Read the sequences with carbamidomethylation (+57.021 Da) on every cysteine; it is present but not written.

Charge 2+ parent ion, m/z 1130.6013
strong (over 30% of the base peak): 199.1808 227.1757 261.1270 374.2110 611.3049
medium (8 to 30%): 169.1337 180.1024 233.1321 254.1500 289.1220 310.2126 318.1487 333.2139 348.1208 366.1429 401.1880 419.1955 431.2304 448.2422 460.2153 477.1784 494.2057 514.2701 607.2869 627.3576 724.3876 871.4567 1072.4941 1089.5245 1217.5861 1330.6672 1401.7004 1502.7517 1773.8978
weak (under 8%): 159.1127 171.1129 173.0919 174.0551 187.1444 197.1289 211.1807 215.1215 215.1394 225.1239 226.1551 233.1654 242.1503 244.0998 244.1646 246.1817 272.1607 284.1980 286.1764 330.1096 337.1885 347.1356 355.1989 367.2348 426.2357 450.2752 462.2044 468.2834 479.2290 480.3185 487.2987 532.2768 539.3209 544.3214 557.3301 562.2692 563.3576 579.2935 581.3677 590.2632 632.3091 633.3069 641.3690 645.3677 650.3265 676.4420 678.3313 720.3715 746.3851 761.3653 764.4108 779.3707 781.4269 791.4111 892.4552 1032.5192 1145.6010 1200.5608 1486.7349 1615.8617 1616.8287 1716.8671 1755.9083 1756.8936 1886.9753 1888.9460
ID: IIM[+15.9949]IGTLTALQW[+31.9898]FIYDSVK
Assignment confidence: 90%
Could also be: none
Molecular formula: C106H166N22O30S | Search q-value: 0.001 | Species: Mus musculus | Precursor neutral mass: 2259.188 Da
Fragment assignments: 374.2110 b3, 261.1270 internal-IM[+15.9949], 227.1757 b2, 611.3049 y5, 199.1808 a2, 233.1321 internal-IM[+15.9949]-CO, 1502.7517 y12, 333.2139 y3, 448.2422 y4, 1330.6672 y10, 724.3876 y6, 366.1429 internal-W[+31.9898]F, 607.2869 internal-LQW[+31.9898]F, 318.1487 internal-M[+15.9949]IG, 1773.8978 y15, 254.1500 internal-IGT-H2O, 494.2057 internal-QW[+31.9898]F, 310.2126 b3-CH4SO, 1217.5861 y9, 871.4567 y7, 1072.4941 y8-NH3, 627.3576 b6-H2O, 431.2304 internal-IM[+15.9949]IG, 1401.7004 y11, 1089.5245 y8, 419.1955 internal-M[+15.9949]IGT, 347.1356 internal-QW[+31.9898], 1200.5608 y9-NH3, 479.2290 internal-W[+31.9898]FI, 197.1289 internal-TL-H2O, 242.1503 internal-LQ, 581.3677 b6-CH4SO, 246.1817 y2, 487.2987 b4, 272.1607 internal-IGT, 480.3185 b5-CH4SO, 215.1394 internal-TL, 645.3677 b6, 286.1764 internal-LTA, 1756.8936 y15-NH3, 173.0919 internal-TA, 187.1444 internal-TL-CO, 544.3214 b5, 1886.9753 y16, 1755.9083 y15-H2O, 171.1129 internal-IG

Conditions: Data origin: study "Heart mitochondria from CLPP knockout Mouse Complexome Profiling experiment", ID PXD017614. The sample derives from Mus musculus. Conditions of this sample: material: heart mitochondria; extract: digitonin, BN-PAGE gel slices. The protein sample was treated with trypsin for digestion. Acquired on Q Exactive. Note that fragments of known charge are reported as if singly charged.